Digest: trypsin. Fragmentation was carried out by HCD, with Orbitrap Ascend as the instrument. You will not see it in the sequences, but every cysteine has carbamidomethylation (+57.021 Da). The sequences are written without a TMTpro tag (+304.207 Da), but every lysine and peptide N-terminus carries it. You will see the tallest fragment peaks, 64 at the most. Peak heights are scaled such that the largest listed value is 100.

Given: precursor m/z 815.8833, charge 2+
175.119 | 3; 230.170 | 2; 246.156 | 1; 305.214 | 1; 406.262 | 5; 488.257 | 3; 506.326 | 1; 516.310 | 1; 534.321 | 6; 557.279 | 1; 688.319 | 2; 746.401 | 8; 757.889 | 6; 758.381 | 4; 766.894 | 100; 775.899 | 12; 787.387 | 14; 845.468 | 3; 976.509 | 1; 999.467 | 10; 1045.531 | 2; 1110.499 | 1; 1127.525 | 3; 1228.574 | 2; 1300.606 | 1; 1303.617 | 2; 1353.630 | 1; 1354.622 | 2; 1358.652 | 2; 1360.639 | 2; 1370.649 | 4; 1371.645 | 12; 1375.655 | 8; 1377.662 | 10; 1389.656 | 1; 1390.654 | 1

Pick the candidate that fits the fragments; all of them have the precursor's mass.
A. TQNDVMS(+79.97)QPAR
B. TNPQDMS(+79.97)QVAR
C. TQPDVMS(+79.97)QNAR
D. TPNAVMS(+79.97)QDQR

Select C (TQPDVMS(+79.97)QNAR). Matches (b and y ions) = 4 for A, 3 for B, 8 for C and 2 for D.

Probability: 0.99
Peak assignments: 175.119 = y1, 246.156 = y2, 305.214 = whole tag, 406.262 = b1, 488.257 = y4, 506.326 = a2, 516.310 = b2-18, 534.321 = b2, 557.279 = y5-98, 688.319 = y6-98, 746.401 = b4, 766.894 = parent-98^2, 787.387 = y7-98, 845.468 = b5, 976.509 = b6, 999.467 = y9-98, 1045.531 = b7-98, 1127.525 = y10-98